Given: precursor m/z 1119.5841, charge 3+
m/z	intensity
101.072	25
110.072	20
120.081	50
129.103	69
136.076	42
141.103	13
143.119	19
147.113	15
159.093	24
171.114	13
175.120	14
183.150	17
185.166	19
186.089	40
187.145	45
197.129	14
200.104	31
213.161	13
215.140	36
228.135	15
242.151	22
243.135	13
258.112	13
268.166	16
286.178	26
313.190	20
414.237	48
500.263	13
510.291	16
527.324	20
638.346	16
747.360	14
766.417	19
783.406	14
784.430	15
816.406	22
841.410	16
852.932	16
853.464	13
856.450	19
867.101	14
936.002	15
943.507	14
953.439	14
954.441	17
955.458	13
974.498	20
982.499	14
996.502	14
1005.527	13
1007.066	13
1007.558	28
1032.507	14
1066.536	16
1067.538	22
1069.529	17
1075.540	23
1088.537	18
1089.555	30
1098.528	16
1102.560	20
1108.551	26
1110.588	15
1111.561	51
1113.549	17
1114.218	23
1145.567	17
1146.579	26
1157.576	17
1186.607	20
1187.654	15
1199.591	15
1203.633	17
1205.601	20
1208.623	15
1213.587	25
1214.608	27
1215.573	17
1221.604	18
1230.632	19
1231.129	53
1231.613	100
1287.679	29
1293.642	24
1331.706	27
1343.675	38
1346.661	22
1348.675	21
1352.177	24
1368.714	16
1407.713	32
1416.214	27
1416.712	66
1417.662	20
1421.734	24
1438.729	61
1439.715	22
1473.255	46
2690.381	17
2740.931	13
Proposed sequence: TLAQIEQLGLDIDMLAPDHGLIFRGYDDVK 90%
Molecular formula: C150H238N38O47S
Bond coverage: 10 of 29
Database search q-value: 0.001
Species: Nitratidesulfovibrio vulgaris
Neutral mass: 3355.730 Da
What each peak is: 129.103 = y1-H2O+ | 1231.129 = y22++ isotope | 120.081 = Imm-F | 414.237 = b4+ | 187.145 = a2+ | 136.076 = Imm-Y | 215.140 = b2+ | 286.178 = b3+ | 101.072 = Imm-Q | 816.406 = y14++ | 527.324 = b5+ | 313.190 = int. LAQ | 110.072 = Imm-H | 1230.632 = y22++ | 766.417 = b7-H2O+ | 1221.604 = y22-H2O++ | 1145.567 = y20++ | 638.346 = b6-H2O+ | 1066.536 = b20++ | 268.166 = b3-H2O+ | 510.291 = b5-NH3+ | 1208.623 = y10-NH3+ | 784.430 = b7+ | 147.113 = y1+ | 197.129 = b2-H2O+

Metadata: Species in the dataset: Nitratidesulfovibrio vulgaris str. Hildenborough and Methanococcus maripaludis S2. Sample details: material: whole cells; medium: CCMA medium, anaerobic, 37 °C; time: stationary phase. The sample was digested using trypsin. Precursors were fragmented using HCD; instrument: Orbitrap Exploris 480.